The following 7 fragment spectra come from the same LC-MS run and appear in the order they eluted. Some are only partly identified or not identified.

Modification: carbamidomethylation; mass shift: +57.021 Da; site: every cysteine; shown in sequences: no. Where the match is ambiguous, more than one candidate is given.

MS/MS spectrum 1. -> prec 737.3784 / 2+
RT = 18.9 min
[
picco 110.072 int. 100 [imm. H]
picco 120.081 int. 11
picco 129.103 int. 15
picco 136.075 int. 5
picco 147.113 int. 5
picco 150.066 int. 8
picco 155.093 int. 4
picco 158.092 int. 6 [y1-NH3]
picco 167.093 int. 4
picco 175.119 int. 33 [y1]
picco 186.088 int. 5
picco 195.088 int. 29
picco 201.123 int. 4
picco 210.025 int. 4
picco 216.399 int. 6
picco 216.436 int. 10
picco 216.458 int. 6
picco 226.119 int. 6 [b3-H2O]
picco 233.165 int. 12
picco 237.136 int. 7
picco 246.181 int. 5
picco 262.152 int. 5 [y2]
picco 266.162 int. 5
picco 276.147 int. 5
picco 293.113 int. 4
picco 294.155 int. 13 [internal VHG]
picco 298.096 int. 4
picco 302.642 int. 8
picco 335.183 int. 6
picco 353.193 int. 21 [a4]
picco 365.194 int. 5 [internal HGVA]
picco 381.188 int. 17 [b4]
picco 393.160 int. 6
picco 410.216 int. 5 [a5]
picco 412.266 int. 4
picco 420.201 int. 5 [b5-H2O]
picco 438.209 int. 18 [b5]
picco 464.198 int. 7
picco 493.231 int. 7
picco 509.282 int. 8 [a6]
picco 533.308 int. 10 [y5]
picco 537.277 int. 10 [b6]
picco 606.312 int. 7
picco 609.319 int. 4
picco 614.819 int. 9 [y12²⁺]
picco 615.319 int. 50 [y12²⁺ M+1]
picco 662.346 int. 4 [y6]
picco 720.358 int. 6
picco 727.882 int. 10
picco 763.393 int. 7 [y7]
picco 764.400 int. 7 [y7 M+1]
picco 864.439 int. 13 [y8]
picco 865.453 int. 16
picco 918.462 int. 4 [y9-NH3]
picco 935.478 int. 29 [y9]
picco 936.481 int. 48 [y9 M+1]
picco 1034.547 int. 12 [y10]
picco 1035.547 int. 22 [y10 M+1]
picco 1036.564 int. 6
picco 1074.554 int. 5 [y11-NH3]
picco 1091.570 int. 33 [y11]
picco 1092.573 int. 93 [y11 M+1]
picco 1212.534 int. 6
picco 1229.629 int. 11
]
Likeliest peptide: GSVHGVATTESALSR as its M+2 isotope - 99%

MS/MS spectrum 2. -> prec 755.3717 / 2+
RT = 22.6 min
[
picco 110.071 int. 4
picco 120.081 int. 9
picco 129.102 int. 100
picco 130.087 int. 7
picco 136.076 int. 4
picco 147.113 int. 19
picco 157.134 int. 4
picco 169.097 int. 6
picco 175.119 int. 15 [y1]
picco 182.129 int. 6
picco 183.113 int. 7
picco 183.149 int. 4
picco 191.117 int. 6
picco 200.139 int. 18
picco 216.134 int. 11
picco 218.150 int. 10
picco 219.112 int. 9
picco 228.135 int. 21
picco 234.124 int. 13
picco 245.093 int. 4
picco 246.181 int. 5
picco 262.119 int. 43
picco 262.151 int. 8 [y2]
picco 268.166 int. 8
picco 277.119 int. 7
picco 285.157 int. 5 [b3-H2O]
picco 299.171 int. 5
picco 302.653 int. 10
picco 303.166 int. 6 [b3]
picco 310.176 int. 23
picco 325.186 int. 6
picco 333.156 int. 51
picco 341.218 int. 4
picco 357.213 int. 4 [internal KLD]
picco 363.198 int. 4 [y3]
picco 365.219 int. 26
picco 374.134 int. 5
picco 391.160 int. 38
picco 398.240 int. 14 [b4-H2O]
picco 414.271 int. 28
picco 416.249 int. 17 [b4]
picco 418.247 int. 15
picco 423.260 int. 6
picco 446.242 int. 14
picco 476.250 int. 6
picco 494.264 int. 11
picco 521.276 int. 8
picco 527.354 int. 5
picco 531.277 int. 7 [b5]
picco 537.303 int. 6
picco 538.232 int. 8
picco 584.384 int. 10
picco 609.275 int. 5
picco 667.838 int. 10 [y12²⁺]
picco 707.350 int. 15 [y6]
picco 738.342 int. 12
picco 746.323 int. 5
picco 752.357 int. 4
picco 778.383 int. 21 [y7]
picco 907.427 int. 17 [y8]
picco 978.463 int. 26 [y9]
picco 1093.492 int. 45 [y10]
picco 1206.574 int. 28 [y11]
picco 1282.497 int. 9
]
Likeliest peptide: SSKLDAEAWSATSR as its M+1 isotope - 99%

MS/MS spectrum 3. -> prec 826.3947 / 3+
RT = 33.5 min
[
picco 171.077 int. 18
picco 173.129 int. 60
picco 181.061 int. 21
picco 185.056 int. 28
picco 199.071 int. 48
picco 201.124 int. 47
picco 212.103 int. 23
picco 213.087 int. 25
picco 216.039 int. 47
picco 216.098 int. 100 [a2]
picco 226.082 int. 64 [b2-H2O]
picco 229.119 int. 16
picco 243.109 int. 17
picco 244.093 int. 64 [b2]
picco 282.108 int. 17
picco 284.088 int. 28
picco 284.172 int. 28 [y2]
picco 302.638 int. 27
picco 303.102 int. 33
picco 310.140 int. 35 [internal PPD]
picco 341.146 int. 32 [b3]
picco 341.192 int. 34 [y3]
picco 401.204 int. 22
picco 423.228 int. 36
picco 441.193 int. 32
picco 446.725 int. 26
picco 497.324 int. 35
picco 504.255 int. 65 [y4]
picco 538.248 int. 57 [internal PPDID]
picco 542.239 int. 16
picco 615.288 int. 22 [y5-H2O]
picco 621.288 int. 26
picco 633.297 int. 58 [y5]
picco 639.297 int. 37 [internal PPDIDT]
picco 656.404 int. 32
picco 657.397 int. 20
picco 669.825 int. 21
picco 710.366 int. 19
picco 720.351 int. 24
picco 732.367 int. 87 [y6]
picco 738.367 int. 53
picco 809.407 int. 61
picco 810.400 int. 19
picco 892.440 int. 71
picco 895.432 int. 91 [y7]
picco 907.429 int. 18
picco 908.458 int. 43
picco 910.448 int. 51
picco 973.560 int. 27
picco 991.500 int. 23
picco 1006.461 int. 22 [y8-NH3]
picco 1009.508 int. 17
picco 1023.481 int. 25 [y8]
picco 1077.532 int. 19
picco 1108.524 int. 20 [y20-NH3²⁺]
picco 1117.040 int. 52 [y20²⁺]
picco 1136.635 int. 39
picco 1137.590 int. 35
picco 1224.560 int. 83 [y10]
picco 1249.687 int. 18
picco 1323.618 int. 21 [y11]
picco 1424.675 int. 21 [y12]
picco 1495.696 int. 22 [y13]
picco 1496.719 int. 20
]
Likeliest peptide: NEPPDIDTVATVSNQYVEYGHK as its M+1 isotope - 99%

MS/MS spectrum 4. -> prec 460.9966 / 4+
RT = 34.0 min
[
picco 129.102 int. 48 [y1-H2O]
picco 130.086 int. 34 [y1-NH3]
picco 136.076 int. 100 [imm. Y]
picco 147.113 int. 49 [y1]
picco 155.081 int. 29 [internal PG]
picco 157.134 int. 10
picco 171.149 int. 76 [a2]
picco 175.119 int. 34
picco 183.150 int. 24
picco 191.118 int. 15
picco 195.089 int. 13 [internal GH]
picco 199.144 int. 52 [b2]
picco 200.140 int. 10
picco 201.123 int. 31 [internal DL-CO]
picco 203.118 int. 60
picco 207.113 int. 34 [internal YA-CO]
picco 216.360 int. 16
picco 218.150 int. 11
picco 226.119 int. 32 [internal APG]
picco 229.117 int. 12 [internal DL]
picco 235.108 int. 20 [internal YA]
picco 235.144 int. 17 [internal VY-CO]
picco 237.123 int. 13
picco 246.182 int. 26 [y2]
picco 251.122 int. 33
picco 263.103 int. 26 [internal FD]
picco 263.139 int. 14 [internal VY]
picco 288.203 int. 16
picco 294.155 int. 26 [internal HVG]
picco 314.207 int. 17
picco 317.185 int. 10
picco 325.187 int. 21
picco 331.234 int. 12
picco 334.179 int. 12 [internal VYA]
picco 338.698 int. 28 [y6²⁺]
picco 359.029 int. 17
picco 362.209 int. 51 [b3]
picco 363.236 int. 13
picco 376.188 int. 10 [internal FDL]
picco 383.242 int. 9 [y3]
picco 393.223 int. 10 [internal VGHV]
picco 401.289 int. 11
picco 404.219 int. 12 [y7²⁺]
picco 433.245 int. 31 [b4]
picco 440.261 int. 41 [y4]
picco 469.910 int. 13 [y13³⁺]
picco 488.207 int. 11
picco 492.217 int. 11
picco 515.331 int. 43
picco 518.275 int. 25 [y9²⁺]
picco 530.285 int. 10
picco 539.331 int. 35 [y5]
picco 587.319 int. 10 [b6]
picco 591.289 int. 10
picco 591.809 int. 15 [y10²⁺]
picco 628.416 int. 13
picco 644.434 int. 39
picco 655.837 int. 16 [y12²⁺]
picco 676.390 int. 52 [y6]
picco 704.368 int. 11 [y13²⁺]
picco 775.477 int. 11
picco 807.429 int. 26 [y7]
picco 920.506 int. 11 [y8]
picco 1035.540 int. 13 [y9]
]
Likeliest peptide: VVYAPGAFDLMHVGHVK as its M+1 isotope - 99%

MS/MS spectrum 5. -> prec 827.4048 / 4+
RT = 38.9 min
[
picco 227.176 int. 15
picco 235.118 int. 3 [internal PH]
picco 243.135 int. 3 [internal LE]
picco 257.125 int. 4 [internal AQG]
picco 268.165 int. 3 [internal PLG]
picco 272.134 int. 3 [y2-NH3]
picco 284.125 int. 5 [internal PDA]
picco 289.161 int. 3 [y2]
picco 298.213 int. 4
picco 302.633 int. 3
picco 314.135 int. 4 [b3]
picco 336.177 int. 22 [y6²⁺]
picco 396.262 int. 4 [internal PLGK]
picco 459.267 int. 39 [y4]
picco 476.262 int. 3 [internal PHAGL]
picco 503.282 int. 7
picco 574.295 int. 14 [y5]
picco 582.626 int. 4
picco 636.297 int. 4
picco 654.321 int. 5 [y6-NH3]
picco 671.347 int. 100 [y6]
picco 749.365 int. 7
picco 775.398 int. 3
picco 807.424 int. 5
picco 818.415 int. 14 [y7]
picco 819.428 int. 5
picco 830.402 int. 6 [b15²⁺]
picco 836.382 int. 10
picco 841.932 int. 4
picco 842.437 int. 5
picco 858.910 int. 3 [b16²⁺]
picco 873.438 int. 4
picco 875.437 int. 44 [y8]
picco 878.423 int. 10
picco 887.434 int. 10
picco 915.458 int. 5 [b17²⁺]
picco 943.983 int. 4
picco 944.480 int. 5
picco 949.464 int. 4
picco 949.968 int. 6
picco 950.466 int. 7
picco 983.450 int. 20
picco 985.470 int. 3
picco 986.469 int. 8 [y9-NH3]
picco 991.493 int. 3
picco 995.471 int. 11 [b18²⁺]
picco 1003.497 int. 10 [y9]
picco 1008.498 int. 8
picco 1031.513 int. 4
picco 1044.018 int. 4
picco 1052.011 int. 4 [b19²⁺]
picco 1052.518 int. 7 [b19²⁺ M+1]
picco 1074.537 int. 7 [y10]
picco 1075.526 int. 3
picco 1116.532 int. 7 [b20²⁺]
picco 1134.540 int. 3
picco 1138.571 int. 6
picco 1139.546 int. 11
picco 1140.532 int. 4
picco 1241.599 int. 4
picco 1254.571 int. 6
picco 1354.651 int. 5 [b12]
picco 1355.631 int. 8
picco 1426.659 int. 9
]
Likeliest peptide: TDPLGKDTYSYLPHAGLCLEAQGFPDAVNR as its M+1 isotope - 99%

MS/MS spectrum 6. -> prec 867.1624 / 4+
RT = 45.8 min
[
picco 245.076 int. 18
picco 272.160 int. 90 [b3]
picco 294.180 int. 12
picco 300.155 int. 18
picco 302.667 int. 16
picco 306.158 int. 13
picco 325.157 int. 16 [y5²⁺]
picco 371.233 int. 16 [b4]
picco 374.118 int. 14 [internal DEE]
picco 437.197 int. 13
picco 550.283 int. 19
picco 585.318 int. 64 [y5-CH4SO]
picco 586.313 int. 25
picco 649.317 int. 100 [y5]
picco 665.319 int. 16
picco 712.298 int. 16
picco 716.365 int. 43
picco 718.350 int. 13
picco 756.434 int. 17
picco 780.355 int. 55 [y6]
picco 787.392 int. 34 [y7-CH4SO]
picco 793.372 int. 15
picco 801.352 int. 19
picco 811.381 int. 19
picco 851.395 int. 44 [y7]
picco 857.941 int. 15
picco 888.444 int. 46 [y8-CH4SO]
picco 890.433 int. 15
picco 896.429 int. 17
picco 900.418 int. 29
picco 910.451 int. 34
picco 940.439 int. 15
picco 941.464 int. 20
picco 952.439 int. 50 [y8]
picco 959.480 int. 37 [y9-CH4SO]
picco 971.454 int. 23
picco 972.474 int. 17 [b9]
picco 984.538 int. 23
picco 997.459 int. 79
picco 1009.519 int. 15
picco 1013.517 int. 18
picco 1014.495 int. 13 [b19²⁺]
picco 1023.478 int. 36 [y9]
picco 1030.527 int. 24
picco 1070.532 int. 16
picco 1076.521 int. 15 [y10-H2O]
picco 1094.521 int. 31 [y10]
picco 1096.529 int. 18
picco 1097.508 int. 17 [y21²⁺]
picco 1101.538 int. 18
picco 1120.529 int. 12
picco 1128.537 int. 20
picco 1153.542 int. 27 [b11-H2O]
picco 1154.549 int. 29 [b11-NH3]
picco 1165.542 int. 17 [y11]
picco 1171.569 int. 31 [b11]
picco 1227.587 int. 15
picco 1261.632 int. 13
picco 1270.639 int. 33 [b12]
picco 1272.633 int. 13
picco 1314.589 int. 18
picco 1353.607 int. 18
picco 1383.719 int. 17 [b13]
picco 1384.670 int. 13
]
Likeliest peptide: SLAVSDVYHQAVIDVDEEGAEAAAATAMPM[Oxidation]MVR as its M+2 isotope - 45%; alternatively SLAVSDVYHQAVIDVDEEGAEAAAATAMPMM[Oxidation]VR as its M+2 isotope - 40%
Localization is not certain.

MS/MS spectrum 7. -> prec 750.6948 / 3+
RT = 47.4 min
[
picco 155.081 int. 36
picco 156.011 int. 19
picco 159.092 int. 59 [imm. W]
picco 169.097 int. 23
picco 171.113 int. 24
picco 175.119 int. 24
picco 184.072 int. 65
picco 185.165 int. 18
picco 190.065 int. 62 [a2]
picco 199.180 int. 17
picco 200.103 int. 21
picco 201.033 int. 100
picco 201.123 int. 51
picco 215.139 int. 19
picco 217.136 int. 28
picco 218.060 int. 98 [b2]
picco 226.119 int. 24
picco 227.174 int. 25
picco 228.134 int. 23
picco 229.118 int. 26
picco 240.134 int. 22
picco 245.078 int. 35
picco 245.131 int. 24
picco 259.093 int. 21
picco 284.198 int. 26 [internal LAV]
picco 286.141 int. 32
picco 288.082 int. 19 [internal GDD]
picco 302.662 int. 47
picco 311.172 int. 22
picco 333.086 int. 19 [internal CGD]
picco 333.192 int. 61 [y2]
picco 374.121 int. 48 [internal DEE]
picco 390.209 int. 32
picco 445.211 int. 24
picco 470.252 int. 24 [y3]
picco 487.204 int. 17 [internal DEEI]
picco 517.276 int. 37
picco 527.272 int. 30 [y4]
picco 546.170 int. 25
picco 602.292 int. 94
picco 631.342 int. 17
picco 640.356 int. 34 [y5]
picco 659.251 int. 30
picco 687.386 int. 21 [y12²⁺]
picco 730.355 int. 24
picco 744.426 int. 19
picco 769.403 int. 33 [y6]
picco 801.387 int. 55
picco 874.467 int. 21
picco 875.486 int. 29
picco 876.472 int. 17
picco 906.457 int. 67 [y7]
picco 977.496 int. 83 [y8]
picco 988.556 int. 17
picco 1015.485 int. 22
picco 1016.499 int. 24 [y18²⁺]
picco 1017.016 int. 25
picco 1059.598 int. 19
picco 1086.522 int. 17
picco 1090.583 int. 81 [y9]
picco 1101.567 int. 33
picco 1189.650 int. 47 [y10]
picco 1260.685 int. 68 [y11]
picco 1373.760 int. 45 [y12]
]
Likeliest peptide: GCGDDEEILAVLAHELGHWK as its M+1 isotope - 99%

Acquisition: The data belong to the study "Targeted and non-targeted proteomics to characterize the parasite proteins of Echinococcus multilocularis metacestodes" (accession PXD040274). The sample comes from Echinococcus multilocularis. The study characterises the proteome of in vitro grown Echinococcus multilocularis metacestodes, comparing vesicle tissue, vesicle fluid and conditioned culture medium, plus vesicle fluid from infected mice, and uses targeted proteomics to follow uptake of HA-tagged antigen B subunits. Sample conditions: material: metacestode vesicle tissue; method: nanoLC C18, Q Exactive, data-dependent label-free. Protease for the digest: trypsin. Fragmentation | HCD.